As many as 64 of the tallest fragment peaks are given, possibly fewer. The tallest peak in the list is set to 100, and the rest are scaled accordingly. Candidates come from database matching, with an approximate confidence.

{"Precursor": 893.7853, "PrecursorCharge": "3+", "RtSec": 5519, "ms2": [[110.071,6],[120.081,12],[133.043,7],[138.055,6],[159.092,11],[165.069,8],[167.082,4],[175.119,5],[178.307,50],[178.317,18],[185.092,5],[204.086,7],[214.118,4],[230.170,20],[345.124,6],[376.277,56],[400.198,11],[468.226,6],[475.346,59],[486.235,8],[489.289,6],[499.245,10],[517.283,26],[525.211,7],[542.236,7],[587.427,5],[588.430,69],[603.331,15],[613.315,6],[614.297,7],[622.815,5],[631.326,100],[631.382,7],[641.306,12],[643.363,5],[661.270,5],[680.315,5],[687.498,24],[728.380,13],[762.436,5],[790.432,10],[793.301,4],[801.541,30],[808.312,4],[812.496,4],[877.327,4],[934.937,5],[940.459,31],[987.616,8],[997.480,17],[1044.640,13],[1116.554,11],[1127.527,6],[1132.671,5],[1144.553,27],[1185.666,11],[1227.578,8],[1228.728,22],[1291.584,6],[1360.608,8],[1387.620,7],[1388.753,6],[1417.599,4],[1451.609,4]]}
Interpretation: (tmt)-TGENPPDGFM(ox)C(cam)PSGWNVLVK(tmt)
Match probability: 99%
Close rivals: -
Mass error: +3.8 ppm
Explained intensity: 75%
Bonds covered: 15 of 19
Order not fixed by the main ion series: T1-E3, P6-D7, P12-S13
Annotated peaks:
- 376.277: y1
- 475.346: y2
- 588.430: y3
- 687.498: y4
- 801.541: y5
- 987.616: y6
- 1044.640: y7
- 1228.728: y9
- 1388.753: y10
- 517.283: b3
- 631.326: b4
- 728.380: b5
- 940.459: b7
- 997.480: b8
- 1144.553: b9
- 1291.584: b10
- 1451.609: b11
- 613.315: b4-H2O
- 614.297: b4-NH3
- 1127.527: b9-NH3
- 1387.620: b11-CH4SO
- 489.289: a3
- 603.331: a4
- 1116.554: a9
- 167.082: internal PS-H2O
- 185.092: internal PS
- 214.118: internal NV
- 345.124: internal C(cam)PS
- 400.198: internal WNV
- 542.236: internal PSGWN
- 641.306: internal PSGWNV
- 661.270: internal PPDGFM(ox)
- 120.081: immonium F
- 133.043: immonium C(cam)
- 159.092: immonium W
- 230.170: whole tag

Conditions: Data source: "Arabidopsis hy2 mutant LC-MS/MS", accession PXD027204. Origin (species): Arabidopsis thaliana. Sample details: strain: Col-4; material: seedlings; genotype: wild type; medium: half-strength Murashige and Skoog, 1% sucrose, agar; fraction: 5. The enzyme used for digestion was trypsin. Instrument: Orbitrap Fusion Lumos (fragmentation by HCD).